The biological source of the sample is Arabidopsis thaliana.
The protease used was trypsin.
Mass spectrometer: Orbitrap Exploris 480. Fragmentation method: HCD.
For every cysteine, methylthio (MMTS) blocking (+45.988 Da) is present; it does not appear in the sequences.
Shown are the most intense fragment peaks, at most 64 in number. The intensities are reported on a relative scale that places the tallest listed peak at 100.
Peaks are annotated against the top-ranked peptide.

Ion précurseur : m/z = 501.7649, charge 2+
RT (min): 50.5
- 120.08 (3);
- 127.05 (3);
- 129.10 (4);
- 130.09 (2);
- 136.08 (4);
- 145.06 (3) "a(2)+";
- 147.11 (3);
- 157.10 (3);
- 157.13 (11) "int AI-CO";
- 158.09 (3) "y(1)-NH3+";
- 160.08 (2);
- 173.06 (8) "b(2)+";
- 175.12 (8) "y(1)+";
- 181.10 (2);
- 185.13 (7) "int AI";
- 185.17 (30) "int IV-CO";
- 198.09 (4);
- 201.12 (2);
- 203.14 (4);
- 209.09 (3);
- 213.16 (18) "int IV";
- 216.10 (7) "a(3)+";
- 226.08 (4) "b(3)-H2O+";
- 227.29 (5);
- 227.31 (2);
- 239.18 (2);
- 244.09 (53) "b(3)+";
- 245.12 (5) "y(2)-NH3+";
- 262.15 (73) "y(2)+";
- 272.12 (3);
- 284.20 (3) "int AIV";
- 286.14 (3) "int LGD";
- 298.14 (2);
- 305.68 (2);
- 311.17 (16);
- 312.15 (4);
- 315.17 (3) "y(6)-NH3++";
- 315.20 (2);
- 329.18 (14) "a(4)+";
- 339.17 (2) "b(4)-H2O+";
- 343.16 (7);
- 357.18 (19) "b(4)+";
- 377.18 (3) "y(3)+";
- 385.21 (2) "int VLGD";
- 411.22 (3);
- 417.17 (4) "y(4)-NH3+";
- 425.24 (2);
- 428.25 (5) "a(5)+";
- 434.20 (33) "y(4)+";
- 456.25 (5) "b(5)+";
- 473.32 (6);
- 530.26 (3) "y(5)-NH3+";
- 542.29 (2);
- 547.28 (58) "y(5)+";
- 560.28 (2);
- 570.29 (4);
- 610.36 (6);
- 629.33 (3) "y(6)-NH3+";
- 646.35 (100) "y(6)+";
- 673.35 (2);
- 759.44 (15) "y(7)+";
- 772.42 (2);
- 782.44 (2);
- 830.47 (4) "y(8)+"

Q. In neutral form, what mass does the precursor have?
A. Result 1001.515 Da; calc: (m/z − 1.00728) × 2.

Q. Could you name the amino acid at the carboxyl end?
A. That is arginine (R).

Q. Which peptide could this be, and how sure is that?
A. GDAIVLGDSR, 99%

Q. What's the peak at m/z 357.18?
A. m/z 357.18 is b(4)+: the first 4 residues (GDAI), charge 1+.

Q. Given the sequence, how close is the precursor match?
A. The calculated m/z comes out at 501.7644, for an error of +1.1 ppm.

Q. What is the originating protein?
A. Protein SWOLLEN 1 (SWO1, F4JP43), residues 722 to 731 (shared; other genes: 5).